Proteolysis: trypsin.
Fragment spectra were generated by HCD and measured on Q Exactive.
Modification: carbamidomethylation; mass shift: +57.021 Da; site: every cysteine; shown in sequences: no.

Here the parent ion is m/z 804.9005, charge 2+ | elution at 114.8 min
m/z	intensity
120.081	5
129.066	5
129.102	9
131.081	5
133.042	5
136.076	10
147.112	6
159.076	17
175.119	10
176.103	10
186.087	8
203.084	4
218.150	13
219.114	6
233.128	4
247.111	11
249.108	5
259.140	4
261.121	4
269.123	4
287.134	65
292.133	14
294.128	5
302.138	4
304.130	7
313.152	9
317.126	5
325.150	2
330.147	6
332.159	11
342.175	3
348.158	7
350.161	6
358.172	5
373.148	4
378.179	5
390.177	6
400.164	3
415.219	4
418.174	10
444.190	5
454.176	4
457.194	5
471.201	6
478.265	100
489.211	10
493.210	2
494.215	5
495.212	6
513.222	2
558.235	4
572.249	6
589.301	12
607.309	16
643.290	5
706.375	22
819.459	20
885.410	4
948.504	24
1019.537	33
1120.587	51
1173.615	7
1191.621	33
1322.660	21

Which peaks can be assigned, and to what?
129.10 y1-H2O; 131.08 a2; 136.08 Y immonium; 147.11 y1; 159.08 b2; 186.09 internal-GQ; 203.08 internal-MA; 218.15 y2; 233.13 internal-PY-CO; 259.14 a3; 261.12 internal-PY; 269.12 b3-H2O; 287.13 b3; 304.13 internal-MAT; 317.13 internal-GQM; 332.16 internal-PYA; 390.18 a4; 400.16 b4-H2O; 415.22 internal-TAEI; 418.17 b4; 471.20 b5-H2O; 478.27 y4; 489.21 b5; 572.25 b6-H2O; 589.30 y5-H2O; 607.31 y5; 643.29 b7-H2O; 706.38 y6; 819.46 y7; 885.41 b9-H2O; 948.50 y8; 1019.54 y9; 1120.59 y10; 1173.62 y11-H2O; 1191.62 y11; 1322.66 y12

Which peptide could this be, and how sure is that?
TGQMATAEIVEPYAK
Estimated probability: 99%

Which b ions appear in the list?
b2, b3, b4 and b5.

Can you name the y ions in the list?
y1, y2, y4, y5, y6, y7, y8, y9, y10, y11 and y12.